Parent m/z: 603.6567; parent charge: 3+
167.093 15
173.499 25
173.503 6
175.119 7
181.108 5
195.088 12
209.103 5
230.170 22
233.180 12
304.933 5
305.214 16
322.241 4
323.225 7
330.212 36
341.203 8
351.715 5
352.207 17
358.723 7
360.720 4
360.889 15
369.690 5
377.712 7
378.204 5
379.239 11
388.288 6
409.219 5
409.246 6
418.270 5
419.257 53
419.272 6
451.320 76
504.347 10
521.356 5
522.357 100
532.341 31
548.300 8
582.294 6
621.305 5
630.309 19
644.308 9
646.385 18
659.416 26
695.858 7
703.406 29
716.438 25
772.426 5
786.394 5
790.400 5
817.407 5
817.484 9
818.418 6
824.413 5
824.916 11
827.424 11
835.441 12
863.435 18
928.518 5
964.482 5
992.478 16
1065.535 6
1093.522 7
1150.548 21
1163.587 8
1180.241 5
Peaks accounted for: y1 at 451.320; y2 at 522.357; y3 at 659.416; y3 2+ at 330.212; y4 at 716.438; y4 2+ at 358.723; y5 at 817.484; y5 2+ at 409.246; y8 at 1163.587; y8 2+ at 582.294; y10 2+ at 695.858; b1 at 419.257; b2 at 532.341; b3 at 646.385; b4 at 703.406; b5 at 863.435; b6 at 992.478; b7 at 1093.522; b8 at 1150.548; b9 2+ at 644.308; y6-H2O at 928.518; y9-H2O 2+ at 630.309; a2 at 504.347; a5 at 835.441; a6 at 964.482; a7 at 1065.535; GH-CO internal at 167.093; HA-CO internal at 181.108; GH internal at 195.088; HA internal at 209.103; whole tag at 305.214
Leading candidate: [TMTpro]-NLNGC[Carbamidomethyl]ETGHAK[TMTpro] (very high, 99%)
Elemental formula: C63[13C]14H127N19[15N]4O24S | Monoisotopic mass: 1807.9496 Da | Mass error: -0.7 ppm | Explained intensity: 70% | Protein match: Mono-ADP ribosylhydrolase 2 (Macrod2, A0A8I5ZYG2) | Species: Rattus norvegicus | Neutral mass: 1807.948 Da

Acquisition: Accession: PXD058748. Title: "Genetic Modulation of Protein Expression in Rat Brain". In terms of species, the sample is from Rattus norvegicus. Experimental condition: material: whole brain. Digested with trypsin. Fragmentation: HCD; instrument: Orbitrap Fusion.